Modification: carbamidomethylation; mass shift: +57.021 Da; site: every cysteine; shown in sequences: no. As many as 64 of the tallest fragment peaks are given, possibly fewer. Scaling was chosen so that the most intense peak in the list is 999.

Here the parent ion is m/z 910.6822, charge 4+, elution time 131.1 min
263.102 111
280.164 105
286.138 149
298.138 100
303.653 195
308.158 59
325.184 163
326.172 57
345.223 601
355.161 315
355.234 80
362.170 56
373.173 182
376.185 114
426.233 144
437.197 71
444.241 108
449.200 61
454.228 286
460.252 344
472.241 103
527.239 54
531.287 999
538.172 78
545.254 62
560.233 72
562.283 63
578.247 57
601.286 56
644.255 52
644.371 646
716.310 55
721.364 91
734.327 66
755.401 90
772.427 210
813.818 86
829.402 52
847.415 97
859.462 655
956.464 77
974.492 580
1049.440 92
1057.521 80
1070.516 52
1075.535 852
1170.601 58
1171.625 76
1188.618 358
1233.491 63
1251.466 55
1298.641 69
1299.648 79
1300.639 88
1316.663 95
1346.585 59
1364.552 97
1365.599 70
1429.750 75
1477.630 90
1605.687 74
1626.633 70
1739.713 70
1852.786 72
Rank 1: GVESVFDIMEM[+15.9949]EDEERNALLQLTDSQIADVAR
ID confidence: 65%
Other possibilities: GVESVFDIM[+15.9949]EMEDEERNALLQLTDSQIADVAR (prob. 35%)
The fragments leave the site open.
Species: Homo sapiens
Precursor neutral mass: 3638.700 Da
Marked peaks, taking the likeliest candidate: 531.287 is y5, 1075.535 is y10, 859.462 is y8, 644.371 is y6, 345.223 is y3, 974.492 is y9, 1188.618 is y11, 460.252 is y4, 355.161 is b4-H2O, 454.228 is b5-H2O, 772.427 is y7, 373.173 is b4, 286.138 is b3, 376.185 is internal FDI, 263.102 is internal FD, 444.241 is a5, 472.241 is b5, 847.415 is b8, 1316.663 is y12, 1049.440 is b18++, 755.401 is y7-NH3, 1057.521 is y10-H2O, 355.234 is internal LLQ, 1299.648 is y12-NH3, 956.464 is y9-H2O, 1429.750 is y13, 734.327 is b7, 449.200 is internal SVFD, 1170.601 is y11-H2O, 362.170 is internal VFD, 829.402 is b8-H2O

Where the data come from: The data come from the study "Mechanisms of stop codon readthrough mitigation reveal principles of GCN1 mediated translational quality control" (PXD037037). The study's record names Caenorhabditis elegans and Homo sapiens. Proteolysis was carried out with trypsin. Note that the data were acquired on Q Exactive HF with HCD fragmentation.